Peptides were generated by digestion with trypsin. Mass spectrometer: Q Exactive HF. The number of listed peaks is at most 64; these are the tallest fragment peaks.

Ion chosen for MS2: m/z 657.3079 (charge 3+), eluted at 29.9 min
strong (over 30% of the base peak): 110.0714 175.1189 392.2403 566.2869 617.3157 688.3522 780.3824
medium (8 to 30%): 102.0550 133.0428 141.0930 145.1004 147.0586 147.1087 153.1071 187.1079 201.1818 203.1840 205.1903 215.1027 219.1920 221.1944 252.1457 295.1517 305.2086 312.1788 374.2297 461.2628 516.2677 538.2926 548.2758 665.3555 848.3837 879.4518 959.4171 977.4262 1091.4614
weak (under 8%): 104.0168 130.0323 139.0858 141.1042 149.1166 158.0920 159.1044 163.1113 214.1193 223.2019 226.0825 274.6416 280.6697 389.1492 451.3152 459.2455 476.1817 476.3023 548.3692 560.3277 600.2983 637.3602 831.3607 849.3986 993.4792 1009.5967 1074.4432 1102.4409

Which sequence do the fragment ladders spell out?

Precursor at m/z 657.3079 and 3+, hence neutral mass 1968.902 Da.

The y series goes from the C-terminus, and its starting value is water plus a proton (19.018):
y1 175.1189: +156.1011 = R
y2 312.1788: +137.0599 = H
y3 459.2455: +147.0667 = F
y4 516.2677: +57.0222 = G
y5 617.3157: +101.0480 = T
y6 688.3522: +71.0365 = A
y7 848.3837: +160.0315 = C(+57.02)
y8 977.4262: +129.0425 = E
y9 1091.4614: +114.0352 = N
MH+ minus the last y ion: 878.45 = a gap, left open

b ions, from the N-terminus, starting at a proton (1.007):
b1 392.2403: +391.2330 = S with the terminal +304.21
b ion 566.2869: +174.0466 = tentatively S + S
b ion 665.3555: +99.0686 = V
b ion 780.3824: +115.0269 = D
b ion 879.4518: +99.0694 = V

Putting the steps together: (+304.21)-S{174.0466}VDVNEC(+57.02)ATGFHR. This is not a full sequence.

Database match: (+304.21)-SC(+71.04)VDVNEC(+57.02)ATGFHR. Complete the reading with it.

The gap of 174.0466 is C(+71.04), calculated 174.046.
Total: 1968.909 Da calculated, 1968.902 Da from the precursor.

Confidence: fairly confident, 90%
Matched peaks: 175.12 is y1, 312.18 is y2, 459.25 is y3, 516.27 is y4, 617.32 is y5, 688.35 is y6, 848.38 is y7, 977.43 is y8, 1091.46 is y9, 392.24 is b1, 566.29 is b2, 665.36 is b3, 780.38 is b4, 879.45 is b5, 158.09 is y1-NH3, 295.15 is y2-NH3, 831.36 is y7-NH3, 959.42 is y8-H2O, 1074.44 is y9-NH3, 548.28 is b2-H2O, 538.29 is a2, 637.36 is a3, 187.11 is VD-CO internal, 214.12 is VN internal, 215.10 is VD internal, 389.15 is C(+71.04)VD internal, 102.06 is imm(E), 110.07 is imm(H), 133.04 is imm(C(cam))